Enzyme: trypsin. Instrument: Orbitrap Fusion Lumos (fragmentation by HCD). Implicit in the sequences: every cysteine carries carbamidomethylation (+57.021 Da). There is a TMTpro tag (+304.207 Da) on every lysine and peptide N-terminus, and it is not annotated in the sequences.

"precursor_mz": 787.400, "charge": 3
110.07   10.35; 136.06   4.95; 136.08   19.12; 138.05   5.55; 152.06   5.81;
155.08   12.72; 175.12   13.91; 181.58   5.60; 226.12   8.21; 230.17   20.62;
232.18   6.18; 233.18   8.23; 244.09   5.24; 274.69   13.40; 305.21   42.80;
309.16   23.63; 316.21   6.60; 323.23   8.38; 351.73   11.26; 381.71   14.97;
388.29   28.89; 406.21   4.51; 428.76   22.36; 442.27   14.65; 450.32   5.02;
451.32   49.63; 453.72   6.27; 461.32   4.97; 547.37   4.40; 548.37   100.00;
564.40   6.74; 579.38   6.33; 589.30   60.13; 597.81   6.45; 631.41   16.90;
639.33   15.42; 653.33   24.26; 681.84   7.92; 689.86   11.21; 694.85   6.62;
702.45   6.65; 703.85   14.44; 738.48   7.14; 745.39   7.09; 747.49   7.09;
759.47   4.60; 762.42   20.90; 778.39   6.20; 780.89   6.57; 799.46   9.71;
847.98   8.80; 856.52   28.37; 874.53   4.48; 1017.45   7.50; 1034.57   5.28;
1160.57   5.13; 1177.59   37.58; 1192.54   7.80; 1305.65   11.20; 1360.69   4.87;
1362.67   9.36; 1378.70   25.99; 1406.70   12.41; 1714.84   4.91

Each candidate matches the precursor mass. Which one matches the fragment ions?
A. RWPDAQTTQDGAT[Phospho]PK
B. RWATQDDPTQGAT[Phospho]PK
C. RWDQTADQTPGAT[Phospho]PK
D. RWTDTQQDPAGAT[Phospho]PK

Result: C, RWDQTADQTPGAT[Phospho]PK. Matched b and y ion counts: 5 for A, 7 for B, 13 for C and 5 for D.

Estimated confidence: confident
Ion assignments: y2 (548.37); b7++ (589.30); y1 (451.32); whole tag (305.21); b7 (1177.59); y6-H3PO4 (856.52); a9 (1378.70); b8++ (653.33); y6-H3PO4++ (428.76); b3 (762.42); y3-H3PO4 (631.41); b3++ (381.71); b9++ (703.85); y2++ (274.69); internal PG (155.08); b9 (1406.70); y4-H3PO4++ (351.73); b8 (1305.65); internal PGA (226.12); b3-NH3 (745.39); y4-H3PO4 (702.45); b9-H2O++ (694.85); y3-H3PO4++ (316.21); b11++ (780.89); internal DQ (244.09); b7-NH3 (1160.57); b1 (461.32); b13-H3PO4 (1714.84); y5-H3PO4 (759.47)